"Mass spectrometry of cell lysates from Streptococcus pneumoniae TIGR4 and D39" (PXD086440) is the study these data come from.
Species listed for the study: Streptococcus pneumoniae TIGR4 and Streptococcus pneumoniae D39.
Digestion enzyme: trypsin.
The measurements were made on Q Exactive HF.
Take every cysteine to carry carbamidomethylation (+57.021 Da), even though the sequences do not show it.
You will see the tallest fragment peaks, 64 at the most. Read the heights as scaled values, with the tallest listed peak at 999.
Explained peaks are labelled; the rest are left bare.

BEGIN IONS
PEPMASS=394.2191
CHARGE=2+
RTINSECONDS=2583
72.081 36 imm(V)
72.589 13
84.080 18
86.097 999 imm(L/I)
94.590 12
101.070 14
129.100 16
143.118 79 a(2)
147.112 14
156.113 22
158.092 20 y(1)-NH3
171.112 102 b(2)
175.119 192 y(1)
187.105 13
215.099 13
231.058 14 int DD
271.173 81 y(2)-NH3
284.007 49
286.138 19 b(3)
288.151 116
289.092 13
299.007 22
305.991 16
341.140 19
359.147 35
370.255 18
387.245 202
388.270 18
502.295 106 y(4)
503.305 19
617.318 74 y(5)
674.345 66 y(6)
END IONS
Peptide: LGDDVIR (confident)
Modified residues: none
Elemental formula: C33H58N10O12
Calculated mass: 786.4236 Da
Precursor error: +0.1 ppm
Backbone bonds with an ion: 4 of 6
Protein: Phosphoenolpyruvate carboxylase (ppc, Q04KL8)
Residues: 472-478
Observed mass: 786.424 Da
Order not shown by the fragments: D4-I6